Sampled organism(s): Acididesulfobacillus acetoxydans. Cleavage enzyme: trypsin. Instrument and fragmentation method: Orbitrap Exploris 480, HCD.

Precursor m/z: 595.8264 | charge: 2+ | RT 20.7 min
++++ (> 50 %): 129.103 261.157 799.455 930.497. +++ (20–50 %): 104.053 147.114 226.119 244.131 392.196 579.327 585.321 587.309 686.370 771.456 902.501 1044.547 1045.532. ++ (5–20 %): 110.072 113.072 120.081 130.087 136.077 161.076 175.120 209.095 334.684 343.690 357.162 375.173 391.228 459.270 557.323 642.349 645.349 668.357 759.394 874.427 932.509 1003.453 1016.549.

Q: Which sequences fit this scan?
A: RMPSITLMNK 0.99

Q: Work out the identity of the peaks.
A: 104.053: immonium M, 129.103: y1-H2O, 130.087: y1-NH3, 147.114: y1, 244.131: y2-NH3, 261.157: y2, 334.684: b6-H2O(2+), 343.690: b6(2+), 375.173: y3-NH3, 391.228: b7-H2O(2+), 392.196: y3, 459.270: int ITLM, 557.323: a5, 585.321: b5, 587.309: parent-NH3(2+), 668.357: b6-H2O, 686.370: b6, 771.456: a7, 799.455: b7, 902.501: a8, 930.497: b8, 1016.549: a9, 1044.547: b9

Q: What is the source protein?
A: RNAP delta factor (DEACI_0385, A0A8S0W1R3), residues 83 to 92.

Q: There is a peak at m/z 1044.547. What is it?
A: mz=1044.547; ion=b9; description=the first 9 residues (RMPSITLMN), charge 1+

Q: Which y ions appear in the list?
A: y1, y2 and y3.

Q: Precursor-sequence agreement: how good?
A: Referenced to the computed m/z of 595.8228, the error is +6.0 ppm.